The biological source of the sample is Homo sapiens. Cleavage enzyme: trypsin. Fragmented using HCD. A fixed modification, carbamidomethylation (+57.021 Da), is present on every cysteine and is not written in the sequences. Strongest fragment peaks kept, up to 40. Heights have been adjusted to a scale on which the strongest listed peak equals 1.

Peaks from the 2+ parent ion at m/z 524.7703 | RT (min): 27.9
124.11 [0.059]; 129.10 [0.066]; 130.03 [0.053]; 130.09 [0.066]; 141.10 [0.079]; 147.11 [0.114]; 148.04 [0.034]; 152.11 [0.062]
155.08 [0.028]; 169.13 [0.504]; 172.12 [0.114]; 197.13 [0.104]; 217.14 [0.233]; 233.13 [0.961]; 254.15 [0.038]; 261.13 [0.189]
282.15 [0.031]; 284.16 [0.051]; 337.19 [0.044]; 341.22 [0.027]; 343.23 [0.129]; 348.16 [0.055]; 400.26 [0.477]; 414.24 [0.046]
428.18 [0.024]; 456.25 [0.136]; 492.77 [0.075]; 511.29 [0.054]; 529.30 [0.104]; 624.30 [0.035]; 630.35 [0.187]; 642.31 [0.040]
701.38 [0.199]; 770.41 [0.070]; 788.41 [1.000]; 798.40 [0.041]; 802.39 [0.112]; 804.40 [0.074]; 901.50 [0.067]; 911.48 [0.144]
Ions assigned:
147.11	y1 +K
343.23	y3 +PV
400.26	y4 +G
529.30	y5 +E
630.35	y6 +T
701.38	y7 +A
788.41	y8 +S
901.50	y9 +I
261.13	b2 +M[Oxidation]I
348.16	b3 +S
129.10	y1-H2O
130.09	y1-NH3
511.29	y5-H2O
770.41	y8-H2O
197.13	b2-CH4SO
284.16	b3-CH4SO
456.25	b5-CH4SO
642.31	b7-CH4SO
233.13	a2
492.77	p-CH4SO²⁺
155.08	int(GP)
254.15	int(GPV)
Putative IDs:
1. M[Oxidation]ISATEGPVK [99%]
Modifications: oxidation on M1
Elemental formula: C44H77N11O16S
Monoisotopic mass: 1047.5270 Da
Precursor mass error: -1.0 ppm
Intensity explained: 71%
Protein match: MTOR-associated protein MEAK7 (MEAK7, Q6P9B6)
Species: Homo sapiens